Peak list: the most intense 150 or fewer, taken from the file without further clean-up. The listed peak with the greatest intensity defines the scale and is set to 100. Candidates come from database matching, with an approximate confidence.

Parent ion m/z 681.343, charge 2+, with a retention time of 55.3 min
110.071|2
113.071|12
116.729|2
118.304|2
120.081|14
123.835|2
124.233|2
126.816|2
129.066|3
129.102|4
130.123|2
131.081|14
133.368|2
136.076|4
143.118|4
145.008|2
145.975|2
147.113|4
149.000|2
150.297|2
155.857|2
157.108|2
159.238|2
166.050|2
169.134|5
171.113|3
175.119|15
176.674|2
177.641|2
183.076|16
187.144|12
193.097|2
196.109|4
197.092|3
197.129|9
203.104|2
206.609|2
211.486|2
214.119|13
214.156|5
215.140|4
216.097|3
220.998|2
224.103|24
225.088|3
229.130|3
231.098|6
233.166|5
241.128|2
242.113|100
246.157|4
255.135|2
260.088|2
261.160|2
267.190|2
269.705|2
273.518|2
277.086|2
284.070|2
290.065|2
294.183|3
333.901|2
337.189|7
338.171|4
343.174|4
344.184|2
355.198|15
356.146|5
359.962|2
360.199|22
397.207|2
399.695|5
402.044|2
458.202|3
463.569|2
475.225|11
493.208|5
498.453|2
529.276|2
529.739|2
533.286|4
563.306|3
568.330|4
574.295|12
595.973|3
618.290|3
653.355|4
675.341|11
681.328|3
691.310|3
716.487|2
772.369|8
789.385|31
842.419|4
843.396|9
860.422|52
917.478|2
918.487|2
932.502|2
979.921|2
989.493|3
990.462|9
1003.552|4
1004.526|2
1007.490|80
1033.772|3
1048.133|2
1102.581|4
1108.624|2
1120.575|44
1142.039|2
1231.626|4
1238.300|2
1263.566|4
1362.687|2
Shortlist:
- (ac)-AQIFANTVDNAR [99%]
Explained intensity: 63%
Protein: Keratin, type I cytoskeletal 18 (KRT18, P05783)
Organism: Homo sapiens
Measured neutral mass: 1360.671 Da
Order not fixed by the main ion series: A1-Q2
Ion assignments: 120.081 imm(F); 157.108 y1-H2O; 175.119 y1; 214.119 a2; 216.097 internal-NT; 224.103 b2-H2O; 225.088 b2-NH3; 229.130 y2-NH3; 233.166 internal-IF-CO; 242.113 b2; 246.157 y2; 261.160 internal-IF; 337.189 b3-H2O; 338.171 y6 2+; 343.174 y3-NH3; 355.198 b3; 360.199 y3; 458.202 y4-NH3; 475.225 y4; 574.295 y5; 675.341 y6; 789.385 y7; 842.419 y8-H2O; 843.396 y8-NH3; 860.422 y8; 990.462 y9-NH3; 1007.490 y9; 1120.575 y10

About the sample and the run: The analysed material came from Homo sapiens. Sample details: clinical group: histologically normal; time: adult; material: rectum; extract: SDS-PAGE gel protein fractionation; method: gel fractionation, LTQ Orbitrap Elite; fraction: 17. Cleavage enzyme: trypsin. Fragmentation was carried out by HCD.